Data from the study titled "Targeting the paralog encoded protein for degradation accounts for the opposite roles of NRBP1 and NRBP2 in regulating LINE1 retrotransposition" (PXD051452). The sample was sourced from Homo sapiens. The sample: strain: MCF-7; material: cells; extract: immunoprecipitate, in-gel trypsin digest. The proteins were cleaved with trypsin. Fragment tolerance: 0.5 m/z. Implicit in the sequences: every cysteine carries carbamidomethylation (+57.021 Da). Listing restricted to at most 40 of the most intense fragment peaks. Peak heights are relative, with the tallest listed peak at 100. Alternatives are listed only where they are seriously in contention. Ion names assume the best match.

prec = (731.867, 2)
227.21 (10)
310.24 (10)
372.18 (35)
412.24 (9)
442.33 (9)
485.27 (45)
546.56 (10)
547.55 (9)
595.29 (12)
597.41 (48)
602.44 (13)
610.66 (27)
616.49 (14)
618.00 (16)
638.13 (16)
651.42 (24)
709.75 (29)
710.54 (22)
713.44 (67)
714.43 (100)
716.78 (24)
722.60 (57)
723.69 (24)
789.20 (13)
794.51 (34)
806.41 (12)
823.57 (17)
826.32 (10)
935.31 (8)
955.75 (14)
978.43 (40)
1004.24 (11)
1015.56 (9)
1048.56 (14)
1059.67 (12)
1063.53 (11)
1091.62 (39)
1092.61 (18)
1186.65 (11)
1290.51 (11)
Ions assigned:
372.18  y3
485.27  y4
794.51  y7
597.41  y11++
806.41  b7
978.43  b9
1091.62  b10
546.56  b10++
651.42  b6-H2O
1063.53  a10
722.60  parent-H2O++
1092.61  b10 isotope
Match: (+26)-QDAQSLHGDIPQK (confidence 40%)